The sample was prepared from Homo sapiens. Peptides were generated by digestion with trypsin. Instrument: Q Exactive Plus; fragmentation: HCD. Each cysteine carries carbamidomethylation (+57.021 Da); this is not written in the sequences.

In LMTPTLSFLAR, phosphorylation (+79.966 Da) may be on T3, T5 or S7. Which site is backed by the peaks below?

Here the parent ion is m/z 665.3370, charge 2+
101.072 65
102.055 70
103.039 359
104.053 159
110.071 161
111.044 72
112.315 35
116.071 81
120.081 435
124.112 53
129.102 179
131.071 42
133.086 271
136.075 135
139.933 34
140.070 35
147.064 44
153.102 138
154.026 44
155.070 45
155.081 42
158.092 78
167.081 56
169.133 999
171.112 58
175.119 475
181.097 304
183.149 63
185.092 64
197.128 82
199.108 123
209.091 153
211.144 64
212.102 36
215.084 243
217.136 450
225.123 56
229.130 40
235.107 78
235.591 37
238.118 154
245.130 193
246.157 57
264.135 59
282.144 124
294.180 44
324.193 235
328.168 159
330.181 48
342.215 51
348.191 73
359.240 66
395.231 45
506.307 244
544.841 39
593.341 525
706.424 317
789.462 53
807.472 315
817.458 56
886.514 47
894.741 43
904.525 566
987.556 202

The evidence from y7 at 807.472 and y8 at 904.525 fits T3 and not T5. With the modification on T3 there is a fit to y5 at 593.341, y6 at 706.424 and y8 at 904.525; with it on S7 there is not. The modification resides on T3; written in full, LMT(ph)PTLSFLAR.

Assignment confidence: 99%
Peak identities: 904.525 -> y8, 593.341 -> y5, 175.119 -> y1, 217.136 -> a2, 120.081 -> imm. F, 706.424 -> y6, 807.472 -> y7, 181.097 -> internal PT-H2O, 506.307 -> y4, 987.556 -> y9-H3PO4, 245.130 -> b2, 104.053 -> imm. M, 328.168 -> b3-H3PO4, 199.108 -> internal PT, 235.107 -> internal SF, 158.092 -> y1-NH3, 348.191 -> internal LSF, 359.240 -> y3, 171.112 -> internal PT-CO, 246.157 -> y2, 789.462 -> y7-H2O, 342.215 -> y3-NH3, 330.181 -> internal LSF-H2O, 886.514 -> y8-H2O, 395.231 -> y7-H2O^2+, 229.130 -> y2-NH3